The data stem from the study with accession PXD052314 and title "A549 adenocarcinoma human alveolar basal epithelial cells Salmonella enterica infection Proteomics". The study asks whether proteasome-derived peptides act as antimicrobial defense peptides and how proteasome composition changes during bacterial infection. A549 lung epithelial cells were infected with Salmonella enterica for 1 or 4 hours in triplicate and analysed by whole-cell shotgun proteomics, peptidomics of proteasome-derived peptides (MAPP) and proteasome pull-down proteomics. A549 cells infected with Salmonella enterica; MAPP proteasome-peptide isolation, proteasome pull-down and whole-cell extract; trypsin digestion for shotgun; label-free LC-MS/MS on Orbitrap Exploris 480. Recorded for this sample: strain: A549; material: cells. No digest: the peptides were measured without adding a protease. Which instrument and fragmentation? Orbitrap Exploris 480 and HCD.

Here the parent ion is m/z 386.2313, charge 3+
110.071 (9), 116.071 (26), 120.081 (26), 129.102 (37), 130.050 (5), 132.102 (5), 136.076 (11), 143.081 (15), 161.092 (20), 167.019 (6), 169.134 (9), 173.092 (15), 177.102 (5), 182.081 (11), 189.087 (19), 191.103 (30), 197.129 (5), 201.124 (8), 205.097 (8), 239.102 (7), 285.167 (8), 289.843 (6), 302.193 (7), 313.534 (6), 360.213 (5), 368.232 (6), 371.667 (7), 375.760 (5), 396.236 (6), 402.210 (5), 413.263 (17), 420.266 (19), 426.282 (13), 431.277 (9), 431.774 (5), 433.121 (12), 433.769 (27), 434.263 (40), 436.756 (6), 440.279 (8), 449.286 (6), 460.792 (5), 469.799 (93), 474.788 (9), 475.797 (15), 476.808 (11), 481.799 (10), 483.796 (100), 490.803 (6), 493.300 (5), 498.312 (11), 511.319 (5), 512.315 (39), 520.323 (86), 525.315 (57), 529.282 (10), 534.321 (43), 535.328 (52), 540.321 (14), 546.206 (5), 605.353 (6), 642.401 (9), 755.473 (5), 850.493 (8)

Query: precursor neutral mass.
1155.672 Da; that is (m/z − 1.00728) times 3.

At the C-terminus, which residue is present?
Alanine (A).

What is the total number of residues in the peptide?
11 residues in total.

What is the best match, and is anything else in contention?
1. STGRLPRVVTA (99%)

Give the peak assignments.
ion	m/z
b9^2	483.796
b10-H2O^2	525.315
y10^2	535.328
b10^2	534.321
b8^2	434.263
y2	191.103
a2	161.092
b2	189.087
y2-H2O	173.092
y9-H2O^2	475.797
b9-H2O^2	474.788
b8-NH3	850.493
y7	755.473
b4	402.210

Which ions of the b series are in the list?
b2, b4, b8, b9 and b10.

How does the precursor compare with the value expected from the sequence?
Calculation gives m/z 386.2314, hence an error of -0.3 ppm.

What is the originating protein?
Proteasome subunit beta type-7 (PSMB7, Q99436, Homo sapiens), residues 112 to 122.

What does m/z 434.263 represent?
At m/z 434.263: b8^2, corresponding to the first 8 residues (STGRLPRV), charge 2+.